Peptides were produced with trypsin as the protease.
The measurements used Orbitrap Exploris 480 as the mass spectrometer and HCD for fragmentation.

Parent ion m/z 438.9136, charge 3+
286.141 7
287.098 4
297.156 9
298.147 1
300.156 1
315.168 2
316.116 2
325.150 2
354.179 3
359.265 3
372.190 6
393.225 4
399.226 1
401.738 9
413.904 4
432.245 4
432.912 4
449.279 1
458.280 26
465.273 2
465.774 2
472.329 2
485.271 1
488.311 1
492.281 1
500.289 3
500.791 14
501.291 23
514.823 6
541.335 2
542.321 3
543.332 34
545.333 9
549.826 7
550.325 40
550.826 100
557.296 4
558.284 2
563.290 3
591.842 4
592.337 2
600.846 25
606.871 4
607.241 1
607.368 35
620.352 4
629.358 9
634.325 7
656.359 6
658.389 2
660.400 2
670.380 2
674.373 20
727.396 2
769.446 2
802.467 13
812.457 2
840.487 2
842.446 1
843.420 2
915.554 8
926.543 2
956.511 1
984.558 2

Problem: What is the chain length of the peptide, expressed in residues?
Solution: 13 residues long.

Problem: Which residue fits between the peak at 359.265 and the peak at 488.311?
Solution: The gap comes to 129.046. The residue that fits is glutamate (E), residue mass 129.043.

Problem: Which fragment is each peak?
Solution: y3 at 359.265 | y4 at 488.311 | y5 at 545.333 | y6 at 674.373 | y7 at 802.467 | y7(2+) at 401.738 | y8 at 915.554 | y8(2+) at 458.280 | y9(2+) at 514.823 | y10(2+) at 543.332 | y11(2+) at 600.846 | y12(2+) at 629.358 | b4 at 287.098 | y6-H2O at 656.359 | y7-NH3(2+) at 393.225 | y8-H2O(2+) at 449.279 | y11-H2O(2+) at 591.842 | y11-NH3(2+) at 592.337 | y12-H2O(2+) at 620.352 | precursor-H2O(3+) at 432.912 | int(DGI) at 286.141 | int(KEG-H2O) at 297.156 | int(GEI) at 300.156 | int(KEG) at 315.168 | int(EGE) at 316.116 | int(DGIL) at 399.226

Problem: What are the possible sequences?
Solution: GGDGILKEGEIVK, 0.99